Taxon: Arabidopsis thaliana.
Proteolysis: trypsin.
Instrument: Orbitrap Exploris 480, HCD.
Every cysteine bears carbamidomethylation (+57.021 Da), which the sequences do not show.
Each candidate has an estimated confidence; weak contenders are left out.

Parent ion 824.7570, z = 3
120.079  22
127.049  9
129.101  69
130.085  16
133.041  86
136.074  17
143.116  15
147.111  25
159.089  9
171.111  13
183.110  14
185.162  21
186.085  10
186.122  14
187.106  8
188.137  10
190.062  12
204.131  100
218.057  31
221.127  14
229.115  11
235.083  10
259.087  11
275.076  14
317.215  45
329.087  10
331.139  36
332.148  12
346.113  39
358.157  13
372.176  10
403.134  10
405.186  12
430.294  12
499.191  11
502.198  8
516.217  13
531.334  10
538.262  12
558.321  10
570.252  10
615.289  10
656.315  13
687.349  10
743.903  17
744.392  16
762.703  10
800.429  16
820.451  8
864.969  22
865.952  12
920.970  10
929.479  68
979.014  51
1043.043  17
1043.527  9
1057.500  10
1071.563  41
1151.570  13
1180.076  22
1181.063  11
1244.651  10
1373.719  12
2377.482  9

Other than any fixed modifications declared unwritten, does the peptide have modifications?
No, none.

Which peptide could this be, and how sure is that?
LGCGQVEELIEEARDELTLIGK, probability 99%

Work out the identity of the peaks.
y2: 204.131
imm. C(cam): 133.041
y1-18: 129.101
y16^2+: 929.479
y17^2+: 979.014
y3: 317.215
y19^2+: 1071.563
internal CGQ: 346.113
b3: 331.139
internal GC: 218.057
y1: 147.111
y15^2+: 864.969
y21^2+: 1180.076
y18^2+: 1043.043
y13^2+: 743.903
y14^2+: 800.429
y1-17: 130.085
a2: 143.116
internal GCG: 275.076
y2-18: 186.122
b2: 171.111
internal VEE: 358.157
b5: 516.217
y20^2+: 1151.570
y4: 430.294
internal GC-28: 190.062
y12: 1373.719
b5-17: 499.191
internal VE: 229.115
internal EE: 259.087
y16-17^2+: 920.970
internal GQ: 186.085
internal GCGQ: 403.134
b6: 615.289
y5: 531.334
y12^2+: 687.349
y11: 1244.651
y10^2+: 558.321
y2-17: 187.106

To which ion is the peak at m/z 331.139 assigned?
m/z 331.139, ion b3, the first 3 residues (LGC), charge 1+.

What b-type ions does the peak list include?
b2, b3, b5 and b6.

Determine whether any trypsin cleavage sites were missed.
No cut occurred after R14, so the count is 1.